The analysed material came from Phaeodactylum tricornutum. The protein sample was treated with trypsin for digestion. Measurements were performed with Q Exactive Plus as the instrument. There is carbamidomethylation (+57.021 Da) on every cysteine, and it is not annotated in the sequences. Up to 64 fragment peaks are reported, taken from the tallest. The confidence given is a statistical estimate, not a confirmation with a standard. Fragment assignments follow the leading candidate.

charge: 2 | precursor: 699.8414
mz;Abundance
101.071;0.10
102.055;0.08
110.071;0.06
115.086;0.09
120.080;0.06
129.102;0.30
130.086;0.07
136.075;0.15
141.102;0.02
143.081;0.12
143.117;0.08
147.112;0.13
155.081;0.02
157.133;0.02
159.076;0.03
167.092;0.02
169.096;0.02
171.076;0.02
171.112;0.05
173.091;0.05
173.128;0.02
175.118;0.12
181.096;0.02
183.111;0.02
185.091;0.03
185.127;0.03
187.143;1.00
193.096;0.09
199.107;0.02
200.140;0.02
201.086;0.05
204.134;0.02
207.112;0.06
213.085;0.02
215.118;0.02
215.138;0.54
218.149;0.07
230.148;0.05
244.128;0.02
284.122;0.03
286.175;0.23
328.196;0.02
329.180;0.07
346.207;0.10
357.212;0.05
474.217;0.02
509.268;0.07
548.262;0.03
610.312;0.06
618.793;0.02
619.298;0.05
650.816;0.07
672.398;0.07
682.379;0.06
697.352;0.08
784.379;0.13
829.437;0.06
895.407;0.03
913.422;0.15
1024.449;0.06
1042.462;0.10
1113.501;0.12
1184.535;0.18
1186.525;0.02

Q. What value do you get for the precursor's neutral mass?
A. From (m/z − 1.00728) × 2 we get 1397.668 Da.

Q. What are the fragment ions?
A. 187.143 = a2+, 215.138 = b2+, 129.102 = y1-H2O+, 286.175 = b3+, 1184.535 = y11+, 913.422 = y8+, 136.075 = Y immonium, 147.112 = y1+, 784.379 = y7+, 143.081 = int. AA, 1113.501 = y10+, 101.071 = Q immonium, 1042.462 = y9+, 346.207 = y3+, 115.086 = int. AA-CO, 102.055 = E immonium, 697.352 = y6+, 509.268 = y4+, 130.086 = y1-NH3+, 218.149 = y2+, 329.180 = y3-NH3+, 610.312 = y5+, 1024.449 = y9-H2O+, 201.086 = int. AE, 173.091 = int. AE-CO, 357.212 = b4+, 185.127 = int. LA, 895.407 = y8-H2O+, 328.196 = y3-H2O+, 157.133 = int. LA-CO, 200.140 = y2-H2O+

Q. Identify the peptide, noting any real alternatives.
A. TLAAEESSTYQAK
Conf.: 99%

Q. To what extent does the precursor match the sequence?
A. +0.6 ppm, based on a calculated m/z of 699.8410.

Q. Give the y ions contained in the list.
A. y1, y2, y3, y4, y5, y6, y7, y8, y9, y10 and y11.

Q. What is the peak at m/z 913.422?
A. m/z 913.422 represents y8+, namely the last 8 residues (ESSTYQAK), charge 1+.